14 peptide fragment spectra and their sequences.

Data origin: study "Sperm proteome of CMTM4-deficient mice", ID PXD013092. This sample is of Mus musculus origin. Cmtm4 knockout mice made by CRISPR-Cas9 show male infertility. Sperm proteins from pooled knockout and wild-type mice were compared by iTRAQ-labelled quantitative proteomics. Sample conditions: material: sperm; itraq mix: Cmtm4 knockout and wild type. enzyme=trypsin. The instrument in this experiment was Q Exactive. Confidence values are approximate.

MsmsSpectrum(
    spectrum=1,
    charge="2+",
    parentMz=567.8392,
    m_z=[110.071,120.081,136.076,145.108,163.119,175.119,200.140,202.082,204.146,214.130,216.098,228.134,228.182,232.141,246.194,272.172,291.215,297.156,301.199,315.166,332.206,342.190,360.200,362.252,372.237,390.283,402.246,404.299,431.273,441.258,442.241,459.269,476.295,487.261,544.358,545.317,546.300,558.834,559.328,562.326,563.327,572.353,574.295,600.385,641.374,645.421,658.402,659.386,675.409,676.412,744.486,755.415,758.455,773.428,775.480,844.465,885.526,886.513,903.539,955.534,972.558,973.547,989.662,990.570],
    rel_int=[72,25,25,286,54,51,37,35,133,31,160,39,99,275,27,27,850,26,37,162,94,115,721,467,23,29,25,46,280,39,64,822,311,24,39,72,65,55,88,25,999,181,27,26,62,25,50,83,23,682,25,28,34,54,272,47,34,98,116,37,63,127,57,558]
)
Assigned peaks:
291.215: y1
362.252: y2
476.295: y3
563.327: y4
676.412: y5
775.480: y6
903.539: y7
232.141: b1
360.200: b2
459.269: b3
572.353: b4
659.386: b5
773.428: b6
844.465: b7
545.317: y4-H2O
546.300: y4-NH3
658.402: y5-H2O
758.455: y6-NH3
885.526: y7-H2O
886.513: y7-NH3
342.190: b2-H2O
441.258: b3-H2O
442.241: b3-NH3
641.374: b5-H2O
755.415: b6-H2O
204.146: a1
332.206: a2
431.273: a3
544.358: a4
558.834: prec-H2O^2+
559.328: prec-NH3^2+
200.140: QV-CO internal
202.082: SN internal
228.134: QV internal
297.156: ISN-H2O internal
315.166: ISN internal
145.108: cleaved tag
Suggested sequence: [iTRAQ4plex]-SQVISNAK[iTRAQ4plex]
ID confidence: 0.99

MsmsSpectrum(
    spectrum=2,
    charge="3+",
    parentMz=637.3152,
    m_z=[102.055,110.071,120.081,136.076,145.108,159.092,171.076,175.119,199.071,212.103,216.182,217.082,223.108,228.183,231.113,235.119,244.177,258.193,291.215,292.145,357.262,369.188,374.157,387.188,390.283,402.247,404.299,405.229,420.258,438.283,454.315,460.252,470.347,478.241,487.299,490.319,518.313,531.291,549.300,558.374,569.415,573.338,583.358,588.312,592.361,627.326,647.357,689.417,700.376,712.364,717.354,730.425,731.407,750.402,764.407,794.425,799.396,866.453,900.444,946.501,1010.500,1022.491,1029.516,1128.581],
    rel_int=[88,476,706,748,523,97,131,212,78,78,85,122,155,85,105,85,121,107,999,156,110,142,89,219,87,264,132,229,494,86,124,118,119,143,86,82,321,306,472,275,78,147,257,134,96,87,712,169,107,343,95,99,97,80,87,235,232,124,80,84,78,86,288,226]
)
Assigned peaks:
291.215: y1
420.258: y2
549.300: y3
712.364: y4
799.396: y5
900.444: y6
292.145: b1
405.229: b2
518.313: b3
647.357: b4
794.425: b5
1010.500: b7
402.247: y2-H2O
531.291: y3-H2O
454.315: b3-CH4SO
583.358: b4-CH4SO
730.425: b5-CH4SO
946.501: b7-CH4SO
490.319: a3
199.071: TD-H2O internal
217.082: TD internal
102.055: E immonium
120.081: F immonium
136.076: Y immonium
145.108: cleaved tag
Suggested sequence: [iTRAQ4plex]-M[Oxidation]LLEFTDTSYEEK[iTRAQ4plex]
ID confidence: 0.99

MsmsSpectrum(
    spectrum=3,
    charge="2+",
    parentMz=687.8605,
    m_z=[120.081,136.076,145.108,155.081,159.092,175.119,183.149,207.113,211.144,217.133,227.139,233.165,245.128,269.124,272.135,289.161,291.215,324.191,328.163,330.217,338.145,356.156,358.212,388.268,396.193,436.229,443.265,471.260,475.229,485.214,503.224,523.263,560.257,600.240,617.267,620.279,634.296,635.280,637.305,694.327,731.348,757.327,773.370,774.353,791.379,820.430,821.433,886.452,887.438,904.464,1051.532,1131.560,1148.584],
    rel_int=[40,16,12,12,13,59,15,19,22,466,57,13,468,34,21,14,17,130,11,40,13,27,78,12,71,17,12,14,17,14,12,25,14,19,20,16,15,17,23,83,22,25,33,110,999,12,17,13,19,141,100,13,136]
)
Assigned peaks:
175.119: y1
289.161: y2
436.229: y3
523.263: y4
637.305: y5
694.327: y6
791.379: y7
396.193: y7^2+
904.464: y8
1051.532: y9
1148.584: y10
227.139: b2
324.191: b3
471.260: b4
272.135: y2-NH3
620.279: y5-NH3
773.370: y7-H2O
774.353: y7-NH3
886.452: y8-H2O
887.438: y8-NH3
1131.560: y10-NH3
443.265: a4
155.081: PG internal
183.149: LP-CO internal
211.144: LP internal
217.133: PF-CO internal
245.128: PF internal
269.124: PGN internal
356.156: PGNS internal
358.212: LPF internal
503.224: PGNSF internal
617.267: PGNSFN internal
120.081: F immonium
Suggested sequence: [Acetyl]-ALPFLPGNSFNR
ID confidence: 0.99

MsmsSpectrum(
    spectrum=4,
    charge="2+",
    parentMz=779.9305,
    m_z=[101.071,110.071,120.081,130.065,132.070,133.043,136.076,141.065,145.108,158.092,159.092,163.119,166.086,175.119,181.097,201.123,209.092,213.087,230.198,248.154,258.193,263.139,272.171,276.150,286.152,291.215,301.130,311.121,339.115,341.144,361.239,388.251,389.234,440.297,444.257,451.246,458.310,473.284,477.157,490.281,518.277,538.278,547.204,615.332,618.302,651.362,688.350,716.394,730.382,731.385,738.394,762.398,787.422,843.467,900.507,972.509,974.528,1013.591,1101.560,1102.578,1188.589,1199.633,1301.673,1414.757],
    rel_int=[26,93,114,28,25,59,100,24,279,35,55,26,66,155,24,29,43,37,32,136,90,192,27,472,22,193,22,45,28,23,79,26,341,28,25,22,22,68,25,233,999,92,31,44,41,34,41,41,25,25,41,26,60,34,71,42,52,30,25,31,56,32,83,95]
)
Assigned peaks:
175.119: y1
473.284: y5
730.382: y7
843.467: y8
972.509: y9
1101.560: y10
1188.589: y11
1301.673: y12
258.193: b1
458.310: b3
716.394: b5
158.092: y1-NH3
286.152: y3-NH3
440.297: b3-H2O
230.198: a1
101.071: Q immonium
145.108: cleaved tag
Suggested sequence: [iTRAQ4plex]-LLSEELQEGLGAR
ID confidence: 0.90

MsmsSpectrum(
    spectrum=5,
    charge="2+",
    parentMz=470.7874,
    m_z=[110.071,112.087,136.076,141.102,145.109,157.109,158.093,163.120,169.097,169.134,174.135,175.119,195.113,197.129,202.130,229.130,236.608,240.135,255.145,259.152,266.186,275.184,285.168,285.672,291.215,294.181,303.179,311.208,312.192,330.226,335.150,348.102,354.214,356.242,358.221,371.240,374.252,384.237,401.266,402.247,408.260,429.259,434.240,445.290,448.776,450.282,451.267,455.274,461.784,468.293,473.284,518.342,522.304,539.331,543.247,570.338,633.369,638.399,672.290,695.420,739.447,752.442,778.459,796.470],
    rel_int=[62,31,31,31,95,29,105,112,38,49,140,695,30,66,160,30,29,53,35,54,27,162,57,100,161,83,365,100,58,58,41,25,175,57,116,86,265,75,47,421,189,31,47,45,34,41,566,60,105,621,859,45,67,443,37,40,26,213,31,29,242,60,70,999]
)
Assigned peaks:
175.119: y1
371.240: y3
468.293: y4
539.331: y5
638.399: y6
739.447: y7
202.130: b1
303.179: b2
402.247: b3
473.284: b4
570.338: b5
157.109: y1-H2O
158.093: y1-NH3
354.214: y3-NH3
450.282: y4-H2O
451.267: y4-NH3
522.304: y5-NH3
285.168: b2-H2O
384.237: b3-H2O
455.274: b4-H2O
174.135: a1
275.184: a2
374.252: a3
445.290: a4
461.784: prec-H2O^2+
141.102: AP-CO internal
169.097: AP internal
169.134: PV-CO internal
195.113: PP internal
197.129: PV internal
294.181: PPV internal
112.087: R-NH3 immonium
145.109: cleaved tag
Suggested sequence: [iTRAQ4plex]-GTVAPPVR
ID confidence: 0.99

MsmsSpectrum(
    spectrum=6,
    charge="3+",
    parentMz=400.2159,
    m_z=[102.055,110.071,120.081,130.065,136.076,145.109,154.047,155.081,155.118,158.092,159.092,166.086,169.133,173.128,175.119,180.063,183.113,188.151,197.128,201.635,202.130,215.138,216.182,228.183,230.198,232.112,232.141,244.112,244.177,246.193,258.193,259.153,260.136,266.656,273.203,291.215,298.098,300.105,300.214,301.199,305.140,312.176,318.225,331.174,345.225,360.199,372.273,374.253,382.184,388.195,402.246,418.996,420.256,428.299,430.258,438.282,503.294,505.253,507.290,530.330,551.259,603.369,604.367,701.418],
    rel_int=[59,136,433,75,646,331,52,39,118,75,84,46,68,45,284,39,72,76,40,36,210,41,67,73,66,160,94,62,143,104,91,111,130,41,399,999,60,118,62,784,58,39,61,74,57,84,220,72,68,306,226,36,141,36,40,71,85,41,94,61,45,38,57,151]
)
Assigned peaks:
291.215: y1
420.256: y2
507.290: y3
244.177: b1
430.258: b2
273.203: y1-H2O
402.246: y2-H2O
216.182: a1
102.055: E immonium
120.081: F immonium
159.092: W immonium
145.109: cleaved tag
Suggested sequence: [iTRAQ4plex]-VWFDSEK[iTRAQ4plex]
ID confidence: 0.90

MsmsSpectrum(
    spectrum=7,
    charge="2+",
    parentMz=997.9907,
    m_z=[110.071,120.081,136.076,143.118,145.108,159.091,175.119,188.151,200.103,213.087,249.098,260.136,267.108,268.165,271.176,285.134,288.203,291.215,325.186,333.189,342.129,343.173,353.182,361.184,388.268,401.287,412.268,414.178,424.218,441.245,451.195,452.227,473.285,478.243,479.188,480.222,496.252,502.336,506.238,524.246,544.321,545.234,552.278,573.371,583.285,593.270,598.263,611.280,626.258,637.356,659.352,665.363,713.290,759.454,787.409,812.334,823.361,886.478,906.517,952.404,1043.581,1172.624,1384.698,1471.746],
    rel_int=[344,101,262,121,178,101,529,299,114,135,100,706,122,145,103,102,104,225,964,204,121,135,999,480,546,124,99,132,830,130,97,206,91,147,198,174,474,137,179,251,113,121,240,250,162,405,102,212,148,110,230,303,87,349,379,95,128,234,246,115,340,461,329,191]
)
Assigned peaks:
175.119: y1
288.203: y2
401.287: y3
502.336: y4
573.371: y5
759.454: y6
906.517: y7
1043.581: y8
1172.624: y9
1384.698: y11
1471.746: y12
260.136: b1
361.184: b2
524.246: b3
611.280: b4
823.361: b6
952.404: b7
545.234: b8^2+
271.176: y2-NH3
343.173: b2-H2O
506.238: b3-H2O
593.270: b4-H2O
333.189: a2
496.252: a3
583.285: a4
213.087: PD internal
249.098: EH-H2O internal
267.108: EH internal
285.134: HF internal
342.129: PDE internal
414.178: EHF internal
479.188: PDEH internal
626.258: PDEHF internal
812.334: PDEHFW internal
110.071: H immonium
120.081: F immonium
136.076: Y immonium
159.091: W immonium
145.108: cleaved tag
Suggested sequence: [iTRAQ4plex]-DTYSPDEHFWATLIR
ID confidence: 0.99

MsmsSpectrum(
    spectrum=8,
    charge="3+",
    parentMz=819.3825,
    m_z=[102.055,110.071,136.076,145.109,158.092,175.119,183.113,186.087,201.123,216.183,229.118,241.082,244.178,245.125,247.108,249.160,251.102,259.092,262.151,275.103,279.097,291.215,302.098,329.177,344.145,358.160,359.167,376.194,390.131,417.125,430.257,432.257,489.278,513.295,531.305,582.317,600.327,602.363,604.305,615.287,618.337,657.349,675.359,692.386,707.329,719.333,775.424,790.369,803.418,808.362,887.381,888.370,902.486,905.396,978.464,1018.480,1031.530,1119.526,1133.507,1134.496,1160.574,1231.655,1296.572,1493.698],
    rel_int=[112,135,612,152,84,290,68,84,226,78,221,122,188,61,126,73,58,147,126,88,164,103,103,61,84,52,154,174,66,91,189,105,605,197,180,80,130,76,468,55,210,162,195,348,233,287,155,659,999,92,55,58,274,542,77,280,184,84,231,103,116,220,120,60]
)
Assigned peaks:
175.119: y1
262.151: y2
376.194: y3
489.278: y4
604.305: y5
719.333: y6
790.369: y7
905.396: y8
1018.480: y9
1133.507: y10
1296.572: y11
244.178: b1
430.257: b2
531.305: b3
618.337: b4
675.359: b5
803.418: b6
902.486: b7
1031.530: b8
1160.574: b9
158.092: y1-NH3
245.125: y2-NH3
359.167: y3-NH3
887.381: y8-H2O
888.370: y8-NH3
513.295: b3-H2O
600.327: b4-H2O
657.349: b5-H2O
216.183: a1
775.424: a6
186.087: GQ internal
201.123: VE-CO internal
229.118: VE internal
241.082: EE-H2O internal
251.102: YD-CO internal
259.092: EE internal
279.097: YD internal
302.098: DAD internal
344.145: DLD internal
358.160: VEE internal
417.125: DADD internal
102.055: E immonium
136.076: Y immonium
145.109: cleaved tag
Suggested sequence: [iTRAQ4plex]-VWTSGQVEEYDLDADDINSR
ID confidence: 0.99

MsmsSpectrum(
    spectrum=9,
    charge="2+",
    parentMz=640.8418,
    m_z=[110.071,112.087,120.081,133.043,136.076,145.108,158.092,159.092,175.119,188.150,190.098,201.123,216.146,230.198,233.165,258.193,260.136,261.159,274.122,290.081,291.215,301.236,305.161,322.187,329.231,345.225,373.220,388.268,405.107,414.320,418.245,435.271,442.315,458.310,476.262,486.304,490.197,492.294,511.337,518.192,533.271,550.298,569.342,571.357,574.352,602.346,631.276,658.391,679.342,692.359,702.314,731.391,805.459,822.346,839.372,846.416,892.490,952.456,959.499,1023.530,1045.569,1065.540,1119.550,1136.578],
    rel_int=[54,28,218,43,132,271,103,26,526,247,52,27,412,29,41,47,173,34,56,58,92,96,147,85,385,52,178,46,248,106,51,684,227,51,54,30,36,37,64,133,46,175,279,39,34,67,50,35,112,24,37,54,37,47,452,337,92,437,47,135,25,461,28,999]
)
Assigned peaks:
175.119: y1
322.187: y2
435.271: y3
550.298: y4
679.342: y5
839.372: y6
952.456: y7
1065.540: y8
533.271: y8^2+
216.146: b1
329.231: b2
442.315: b3
602.346: b4
731.391: b5
846.416: b6
959.499: b7
158.092: y1-NH3
305.161: y2-NH3
418.245: y3-NH3
822.346: y6-NH3
188.150: a1
301.236: a2
414.320: a3
574.352: a4
233.165: LF-CO internal
261.159: LF internal
274.122: LC[Carbamidomethyl] internal
290.081: C[Carbamidomethyl]E internal
405.107: C[Carbamidomethyl]ED internal
518.192: LC[Carbamidomethyl]ED internal
112.087: R-NH3 immonium
120.081: F immonium
133.043: C(cam) immonium
145.108: cleaved tag
Suggested sequence: [iTRAQ4plex]-ALLC[Carbamidomethyl]EDLFR
ID confidence: 0.99

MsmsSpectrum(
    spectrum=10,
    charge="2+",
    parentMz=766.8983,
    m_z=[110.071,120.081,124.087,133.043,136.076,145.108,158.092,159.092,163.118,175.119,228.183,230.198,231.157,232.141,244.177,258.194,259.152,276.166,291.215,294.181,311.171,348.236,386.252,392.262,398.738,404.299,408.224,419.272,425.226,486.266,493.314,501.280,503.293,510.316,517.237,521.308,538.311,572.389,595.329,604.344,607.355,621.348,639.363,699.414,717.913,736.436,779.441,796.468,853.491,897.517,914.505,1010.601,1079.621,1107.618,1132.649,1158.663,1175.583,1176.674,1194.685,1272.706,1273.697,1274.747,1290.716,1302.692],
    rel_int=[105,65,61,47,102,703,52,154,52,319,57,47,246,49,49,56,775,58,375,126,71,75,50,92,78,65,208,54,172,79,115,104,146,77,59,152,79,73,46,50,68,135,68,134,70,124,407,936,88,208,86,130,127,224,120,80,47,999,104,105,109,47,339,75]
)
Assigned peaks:
291.215: y1
348.236: y2
419.272: y3
607.355: y5
258.194: b1
386.252: b2
501.280: b3
503.293: y4-NH3
230.198: a1
120.081: F immonium
136.076: Y immonium
145.108: cleaved tag
Suggested sequence: [iTRAQ4plex]-LQDFYDSTAGK[iTRAQ4plex]
ID confidence: 0.90

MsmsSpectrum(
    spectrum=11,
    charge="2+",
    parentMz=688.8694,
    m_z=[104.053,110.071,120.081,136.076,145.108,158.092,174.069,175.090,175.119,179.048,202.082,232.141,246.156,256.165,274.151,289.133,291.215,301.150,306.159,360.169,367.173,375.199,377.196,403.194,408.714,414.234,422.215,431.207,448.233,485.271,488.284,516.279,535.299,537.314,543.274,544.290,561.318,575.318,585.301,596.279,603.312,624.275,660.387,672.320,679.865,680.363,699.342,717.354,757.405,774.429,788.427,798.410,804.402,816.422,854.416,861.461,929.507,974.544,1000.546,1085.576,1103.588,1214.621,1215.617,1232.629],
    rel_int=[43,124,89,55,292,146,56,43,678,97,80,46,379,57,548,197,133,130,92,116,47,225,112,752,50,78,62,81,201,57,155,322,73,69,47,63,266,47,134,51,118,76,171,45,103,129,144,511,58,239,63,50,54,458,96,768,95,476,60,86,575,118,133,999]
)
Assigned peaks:
175.119: y1
306.159: y2
377.196: y3
448.233: y4
561.318: y5
660.387: y6
774.429: y7
861.461: y8
974.544: y9
1103.588: y10
274.151: b1
403.194: b2
516.279: b3
603.312: b4
717.354: b5
816.422: b6
929.507: b7
1000.546: b8
158.092: y1-NH3
289.133: y2-NH3
360.169: y3-NH3
431.207: y4-NH3
544.290: y5-NH3
757.405: y7-NH3
1085.576: y10-H2O
585.301: b4-H2O
699.342: b5-H2O
798.410: b6-H2O
246.156: a1
375.199: a2
488.284: a3
575.318: a4
788.427: a6
679.865: prec-H2O^2+
680.363: prec-NH3^2+
202.082: SN internal
256.165: LAA internal
301.150: SNV internal
414.234: LSNV internal
104.053: M immonium
145.108: cleaved tag
Suggested sequence: [iTRAQ4plex]-EELSNVLAAMR
ID confidence: 0.99

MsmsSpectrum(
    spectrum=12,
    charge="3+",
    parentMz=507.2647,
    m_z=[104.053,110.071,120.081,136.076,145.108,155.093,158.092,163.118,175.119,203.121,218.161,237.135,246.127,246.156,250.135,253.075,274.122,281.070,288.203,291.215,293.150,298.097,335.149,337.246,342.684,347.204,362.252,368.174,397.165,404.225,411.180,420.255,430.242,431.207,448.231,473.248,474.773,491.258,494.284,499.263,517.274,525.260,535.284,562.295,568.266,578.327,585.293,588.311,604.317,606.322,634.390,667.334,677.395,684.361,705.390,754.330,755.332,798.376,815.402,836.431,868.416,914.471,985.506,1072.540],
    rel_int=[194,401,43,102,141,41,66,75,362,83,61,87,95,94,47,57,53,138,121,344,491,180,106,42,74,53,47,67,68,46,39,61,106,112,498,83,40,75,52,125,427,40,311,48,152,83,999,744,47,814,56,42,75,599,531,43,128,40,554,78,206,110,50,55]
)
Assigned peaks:
175.119: y1
288.203: y2
448.231: y3
585.293: y4
293.150: y4^2+
684.361: y5
342.684: y5^2+
815.402: y6
914.471: y7
985.506: y8
246.156: b1
347.204: b2
535.284: b4
606.322: b5
705.390: b6
836.431: b7
158.092: y1-NH3
431.207: y3-NH3
568.266: y4-NH3
667.334: y5-NH3
798.376: y6-NH3
430.242: b3-H2O
517.274: b4-H2O
588.311: b5-H2O
218.161: a1
420.255: a3
578.327: a5
677.395: a6
237.135: VH internal
246.127: C[Carbamidomethyl]L-CO internal
274.122: C[Carbamidomethyl]L internal
298.097: HC[Carbamidomethyl] internal
368.174: MVH internal
397.165: VHC[Carbamidomethyl] internal
411.180: HC[Carbamidomethyl]L internal
104.053: M immonium
110.071: H immonium
145.108: cleaved tag
Suggested sequence: [iTRAQ4plex]-TTTSAVMVHC[Carbamidomethyl]LR
ID confidence: 0.99

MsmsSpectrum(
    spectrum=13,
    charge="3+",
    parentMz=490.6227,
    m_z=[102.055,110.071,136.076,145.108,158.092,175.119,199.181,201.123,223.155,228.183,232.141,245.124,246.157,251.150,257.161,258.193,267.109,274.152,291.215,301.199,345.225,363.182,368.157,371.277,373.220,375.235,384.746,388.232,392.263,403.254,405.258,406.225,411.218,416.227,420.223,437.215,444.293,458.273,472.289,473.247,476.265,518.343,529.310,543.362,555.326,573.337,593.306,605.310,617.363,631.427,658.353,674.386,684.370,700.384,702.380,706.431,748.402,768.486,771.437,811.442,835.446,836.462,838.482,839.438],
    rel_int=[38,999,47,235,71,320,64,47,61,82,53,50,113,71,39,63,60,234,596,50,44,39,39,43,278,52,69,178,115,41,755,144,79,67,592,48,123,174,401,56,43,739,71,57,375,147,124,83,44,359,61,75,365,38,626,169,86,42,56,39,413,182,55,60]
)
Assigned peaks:
291.215: y1
405.258: y2
518.343: y3
631.427: y4
768.486: y5
384.746: y5^2+
274.152: b1
373.220: b2
472.289: b3
573.337: b4
702.380: b5
839.438: b6
420.223: b6^2+
388.232: y2-NH3
555.326: b4-H2O
684.370: b5-H2O
411.218: b6-H2O^2+
246.157: a1
345.225: a2
444.293: a3
674.386: a5
811.442: a6
201.123: VT internal
223.155: HL-CO internal
251.150: HL internal
267.109: EH internal
368.157: TEH internal
102.055: E immonium
110.071: H immonium
145.108: cleaved tag
Suggested sequence: [iTRAQ4plex]-EVVTEHLINK[iTRAQ4plex]
ID confidence: 0.99

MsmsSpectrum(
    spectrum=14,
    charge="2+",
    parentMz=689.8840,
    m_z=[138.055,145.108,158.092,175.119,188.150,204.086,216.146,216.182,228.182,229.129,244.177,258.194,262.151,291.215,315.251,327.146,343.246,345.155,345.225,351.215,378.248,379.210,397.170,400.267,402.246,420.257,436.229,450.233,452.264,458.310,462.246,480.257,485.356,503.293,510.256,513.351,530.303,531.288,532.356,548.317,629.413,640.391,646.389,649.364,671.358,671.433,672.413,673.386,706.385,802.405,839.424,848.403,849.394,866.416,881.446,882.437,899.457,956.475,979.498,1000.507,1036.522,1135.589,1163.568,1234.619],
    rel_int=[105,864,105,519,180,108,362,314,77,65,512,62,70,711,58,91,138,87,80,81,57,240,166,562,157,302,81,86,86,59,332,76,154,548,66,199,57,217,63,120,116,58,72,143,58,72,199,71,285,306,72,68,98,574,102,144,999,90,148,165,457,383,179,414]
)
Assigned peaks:
291.215: y1
420.257: y2
548.317: y3
649.364: y4
706.385: y5
866.416: y6
979.498: y7
1036.522: y8
1135.589: y9
244.177: b1
343.246: b2
400.267: b3
513.351: b4
673.386: b5
402.246: y2-H2O
530.303: y3-H2O
531.288: y3-NH3
848.403: y6-H2O
849.394: y6-NH3
510.256: y8-NH3^2+
216.182: a1
315.251: a2
485.356: a4
145.108: cleaved tag
Suggested sequence: [iTRAQ4plex]-VVGIC[Carbamidomethyl]GTQEK[iTRAQ4plex]
ID confidence: 0.99